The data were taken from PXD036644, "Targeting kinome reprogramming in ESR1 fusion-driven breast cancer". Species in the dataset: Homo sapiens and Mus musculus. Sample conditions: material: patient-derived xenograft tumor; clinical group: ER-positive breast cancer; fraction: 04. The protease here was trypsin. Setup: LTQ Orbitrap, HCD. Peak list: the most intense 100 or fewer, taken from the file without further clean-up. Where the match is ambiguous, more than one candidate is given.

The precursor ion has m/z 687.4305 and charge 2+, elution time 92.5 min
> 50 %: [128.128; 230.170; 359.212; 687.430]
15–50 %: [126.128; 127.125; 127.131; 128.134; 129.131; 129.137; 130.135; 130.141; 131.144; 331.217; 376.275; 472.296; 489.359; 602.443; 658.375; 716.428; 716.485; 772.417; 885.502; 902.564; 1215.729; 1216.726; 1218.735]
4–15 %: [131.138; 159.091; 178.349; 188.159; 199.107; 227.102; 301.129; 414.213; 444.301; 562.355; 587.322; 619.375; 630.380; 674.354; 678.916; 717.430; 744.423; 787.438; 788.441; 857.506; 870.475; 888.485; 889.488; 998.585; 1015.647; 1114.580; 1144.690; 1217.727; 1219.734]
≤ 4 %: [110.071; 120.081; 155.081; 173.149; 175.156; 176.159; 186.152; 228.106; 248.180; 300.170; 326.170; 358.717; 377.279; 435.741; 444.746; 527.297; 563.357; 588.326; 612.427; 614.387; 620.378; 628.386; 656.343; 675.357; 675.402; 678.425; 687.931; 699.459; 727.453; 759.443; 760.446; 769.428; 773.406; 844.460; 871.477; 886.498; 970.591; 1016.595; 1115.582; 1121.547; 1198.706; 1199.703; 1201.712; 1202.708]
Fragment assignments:
y1 +K[+229.1629]	376.275
y2 +L	489.359
y3 +L	602.443
y4 +N	716.485
y5 +W	902.564
y6 +L	1015.647
b1 +[+229.1629]-E	359.212
b2 +L	472.296
b3 +W	658.375
b4 +N	772.417
b5 +L	885.502
b6 +L	998.585
y4-17	699.459
a1	331.217
a2	444.301
a3	630.380
a4	744.423
a5	857.506
a6	970.591
precursor-18(2+)	678.425
precursor-17(2+)	678.916
precursor(2+)	687.430
internal LW	300.170
internal WN	301.129
internal LWN	414.213
internal LWNL	527.297
imm. W	159.091
cleaved tag	230.170
reporter	126.128
reporter	127.125
reporter	127.131
reporter	128.128
reporter	128.134
reporter	129.131
reporter	129.137
reporter	130.135
reporter	130.141
reporter	131.138
reporter	131.144
y1 isotope	377.279
precursor(2+) isotope	687.931
b5 isotope	886.498
Suggested sequence: [+229.1629]-ELWNLLK[+229.1629] [99%]
Elemental formula: C60[13C]8H110N12[15N]2O15
Calculated mass: 1372.8484 Da
Mass error: -1.4 ppm
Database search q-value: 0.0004
Neutral mass: 1372.846 Da
Residues whose order the peaks leave open: none